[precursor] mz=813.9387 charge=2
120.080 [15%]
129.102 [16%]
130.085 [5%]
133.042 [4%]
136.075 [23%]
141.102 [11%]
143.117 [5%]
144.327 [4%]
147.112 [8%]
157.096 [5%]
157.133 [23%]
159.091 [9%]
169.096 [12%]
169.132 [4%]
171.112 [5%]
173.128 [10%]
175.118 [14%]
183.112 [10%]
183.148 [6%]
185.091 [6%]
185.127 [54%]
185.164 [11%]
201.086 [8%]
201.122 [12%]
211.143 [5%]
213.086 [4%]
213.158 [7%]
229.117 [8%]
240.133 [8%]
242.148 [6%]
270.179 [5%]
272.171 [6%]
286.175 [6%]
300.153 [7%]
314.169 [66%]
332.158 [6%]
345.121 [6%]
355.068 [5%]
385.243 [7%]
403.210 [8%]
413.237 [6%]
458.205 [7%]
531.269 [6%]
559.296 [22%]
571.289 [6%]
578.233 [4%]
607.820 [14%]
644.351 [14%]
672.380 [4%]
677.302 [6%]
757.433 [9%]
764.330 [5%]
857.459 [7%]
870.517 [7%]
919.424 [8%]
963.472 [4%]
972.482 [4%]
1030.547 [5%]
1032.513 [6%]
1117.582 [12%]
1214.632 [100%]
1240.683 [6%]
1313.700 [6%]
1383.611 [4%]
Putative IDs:
#1 LAEVPSC[+57.0215]LILQMPR: 99%
Mods: carbamidomethylation on C7
Formula: C71H123N19O20S2
Calculated mass: 1625.8633 Da
Error: -0.3 ppm
Cleavages seen: 12 of 13
Source protein: Ubiquitin carboxyl-terminal hydrolase CYLD (cyldl, A0A671XIW4)
Species: Sparus aurata
Precursor neutral mass: 1625.863 Da
Assignments: Imm-C(cam) (133.042) | int PS-CO (157.096) | a2 (157.133) | y1 (175.118) | int PS (185.091) | b2 (185.127) | int AE (201.086) | int EV-CO (201.122) | int EV (229.117) | int LQ (242.148) | y2 (272.171) | a3 (286.175) | int AEV (300.153) | b3 (314.169) | int PSC[+57.0215] (345.121) | a4 (385.243) | y3 (403.210) | b4 (413.237) | int PSC[+57.0215]L (458.205) | y4 (531.269) | y9++ (559.296) | int PSC[+57.0215]LI (571.289) | y10++ (607.820) | y5 (644.351) | y6 (757.433) | y7 (870.517) | y8 (1030.547) | y9 (1117.582) | y10 (1214.632) | y11 (1313.700)

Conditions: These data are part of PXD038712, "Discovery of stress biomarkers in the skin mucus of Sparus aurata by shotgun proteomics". Organism of origin: Sparus aurata. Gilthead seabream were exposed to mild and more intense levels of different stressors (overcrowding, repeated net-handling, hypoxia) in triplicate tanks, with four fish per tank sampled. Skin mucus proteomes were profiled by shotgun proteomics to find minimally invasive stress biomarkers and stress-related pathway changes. The sample: material: skin mucus; treatment: hypoxia. Protease for the digest: trypsin. Instrument for these spectra: Q Exactive.